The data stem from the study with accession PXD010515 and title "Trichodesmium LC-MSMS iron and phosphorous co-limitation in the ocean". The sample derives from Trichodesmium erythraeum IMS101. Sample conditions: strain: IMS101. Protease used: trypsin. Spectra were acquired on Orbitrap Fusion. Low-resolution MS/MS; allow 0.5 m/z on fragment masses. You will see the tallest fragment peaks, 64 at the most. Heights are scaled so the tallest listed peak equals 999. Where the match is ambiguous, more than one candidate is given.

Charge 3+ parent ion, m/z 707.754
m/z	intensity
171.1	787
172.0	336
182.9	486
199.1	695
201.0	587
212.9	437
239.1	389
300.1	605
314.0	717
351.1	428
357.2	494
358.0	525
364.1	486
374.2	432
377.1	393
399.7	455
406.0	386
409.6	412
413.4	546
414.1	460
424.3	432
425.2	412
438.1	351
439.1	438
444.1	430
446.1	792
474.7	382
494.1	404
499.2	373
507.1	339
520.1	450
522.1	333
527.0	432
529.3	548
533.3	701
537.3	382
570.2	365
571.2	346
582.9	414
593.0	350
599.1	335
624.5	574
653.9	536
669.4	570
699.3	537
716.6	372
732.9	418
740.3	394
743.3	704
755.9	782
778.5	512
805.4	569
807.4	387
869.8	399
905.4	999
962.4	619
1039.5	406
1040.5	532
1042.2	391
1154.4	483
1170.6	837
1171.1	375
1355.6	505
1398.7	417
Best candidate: VVLAEVINIMEQIVGRPIK, 99%
Mods: none; Chemical formula: C96H169N25O26S; Theoretical neutral mass: 2120.2391 Da; Matched intensity: 26%; Bond coverage: 9 of 18; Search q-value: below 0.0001; Protein match: NAD-dependent epimerase/dehydratase (Tery_2514, Q111V4); Location: 249-267; Precursor neutral mass: 2120.240 Da
Fragment ions: y3 +PIK (357.2), y5 +GR (570.2), y6 +V (669.4), y9 +EQI (1039.5), y9 2+ (520.1), y10 +M (1170.6), y12 2+ +NI (699.3), y13 2+ +I (755.9), y16 2+ +AEV (905.4), y17 2+ +L (962.4), b2 +VV (199.1), a2 (171.1), y14 2+ or b15 2+ (805.4)